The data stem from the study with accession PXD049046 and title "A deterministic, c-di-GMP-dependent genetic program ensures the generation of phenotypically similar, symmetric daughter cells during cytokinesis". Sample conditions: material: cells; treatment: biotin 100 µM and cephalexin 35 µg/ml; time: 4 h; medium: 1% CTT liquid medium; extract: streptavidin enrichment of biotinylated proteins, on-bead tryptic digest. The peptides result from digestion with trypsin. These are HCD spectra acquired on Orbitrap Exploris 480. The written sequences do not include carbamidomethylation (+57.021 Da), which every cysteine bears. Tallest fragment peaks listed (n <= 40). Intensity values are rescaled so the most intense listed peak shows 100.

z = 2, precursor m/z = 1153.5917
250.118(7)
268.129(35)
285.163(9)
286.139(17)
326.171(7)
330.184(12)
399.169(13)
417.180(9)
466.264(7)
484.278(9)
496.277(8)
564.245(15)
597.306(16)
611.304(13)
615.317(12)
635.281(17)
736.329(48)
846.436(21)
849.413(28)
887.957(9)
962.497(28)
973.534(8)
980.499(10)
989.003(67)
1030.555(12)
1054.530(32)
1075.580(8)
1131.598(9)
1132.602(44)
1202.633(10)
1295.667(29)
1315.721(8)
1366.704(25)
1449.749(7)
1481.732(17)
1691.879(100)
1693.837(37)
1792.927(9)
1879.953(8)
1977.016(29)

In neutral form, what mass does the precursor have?
A neutral mass of 2305.169 Da follows from (m/z − 1.00728) × 2.

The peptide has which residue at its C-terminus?
Lysine [K].

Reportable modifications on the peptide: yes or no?
No modifications to list.

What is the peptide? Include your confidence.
{"VVMPSTPLDAYGLLITACQEK": 0.99}

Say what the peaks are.
PST-H2O internal 268.13, PST internal 286.14, PLD internal 326.17, b3 330.18, MPST internal 417.18, PSTPL internal 496.28, y4 564.25, b6-H2O 597.31, PSTPLD internal 611.30, b6 615.32, y5 635.28, y6 736.33, y15++ 846.44, y7 849.41, y16-H2O++ 887.96, y8 962.50, y18-NH3++ 980.50, y18++ 989.00, y19++ 1054.53, y9 1075.58, y10 1132.60, y11 1295.67, y12 1366.70, y13 1481.73, y15 1691.88, y16 1792.93, y17 1879.95, y18 1977.02
Another precursor seems to contribute: QPGVELVAGEVEQLPEDGPVVIATGPLTSDALTR (3+), giving y9 973.53, y10 1030.56, y11 1131.60, y12 1202.63, y13 1315.72, b14 1449.75